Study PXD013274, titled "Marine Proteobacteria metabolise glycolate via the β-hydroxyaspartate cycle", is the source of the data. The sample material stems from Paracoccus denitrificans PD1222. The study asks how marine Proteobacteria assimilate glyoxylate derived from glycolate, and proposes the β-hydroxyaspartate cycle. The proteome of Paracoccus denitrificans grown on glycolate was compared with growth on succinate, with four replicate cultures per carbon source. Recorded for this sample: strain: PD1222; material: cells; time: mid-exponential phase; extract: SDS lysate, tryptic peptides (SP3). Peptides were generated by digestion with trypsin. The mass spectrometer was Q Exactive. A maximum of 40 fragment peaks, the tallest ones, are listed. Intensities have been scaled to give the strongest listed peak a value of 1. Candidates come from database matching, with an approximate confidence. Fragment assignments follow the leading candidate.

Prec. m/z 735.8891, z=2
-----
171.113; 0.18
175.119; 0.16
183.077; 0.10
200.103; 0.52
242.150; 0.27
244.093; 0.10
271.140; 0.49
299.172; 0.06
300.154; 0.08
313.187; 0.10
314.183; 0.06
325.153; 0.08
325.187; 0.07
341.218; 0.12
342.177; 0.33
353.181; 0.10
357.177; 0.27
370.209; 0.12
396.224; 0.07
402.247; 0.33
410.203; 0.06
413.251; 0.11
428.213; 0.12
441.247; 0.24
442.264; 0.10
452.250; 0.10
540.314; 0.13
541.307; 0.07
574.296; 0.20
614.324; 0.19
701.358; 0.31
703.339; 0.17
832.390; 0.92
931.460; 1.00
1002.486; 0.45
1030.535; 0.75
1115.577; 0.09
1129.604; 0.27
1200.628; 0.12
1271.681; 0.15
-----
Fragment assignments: 175.119 -> y1, 402.247 -> y4, 614.324 -> y6, 701.358 -> y7, 931.460 -> y9, 1030.535 -> y10, 1129.604 -> y11, 1271.681 -> y13, 200.103 -> b2, 271.140 -> b3, 342.177 -> b4, 441.247 -> b5, 540.314 -> b6, 183.077 -> b2-NH3, 325.153 -> b4-NH3, 314.183 -> a4, 413.251 -> a5, 244.093 -> int(DGA), 341.218 -> int(AAVV), 370.209 -> int(QAAV)
Assignment: AQAAVVVMSPDGAVR
Confidence: near certain, 99%
Could also be: none in contention
Mods: none; Chemical formula: C62H107N19O20S; Monoisotopic mass: 1469.7660 Da; Precursor mass error: -1.6 ppm; Share of listed intensity explained: 61%; Bond coverage: 9 of 14; Species: Paracoccus denitrificans; Order not fixed by the main ion series: A1-Q2, V7-M8, P10-D11, G12-V14
Likely co-fragmented peptide: LGADLAVEEGAEAAR, charge 2, m/z 736.37; its peaks: 171.113 -> b2, 242.150 -> b3, 357.177 -> b4, 574.296 -> y6, 703.339 -> y7, 1002.486 -> y10, 1115.577 -> y11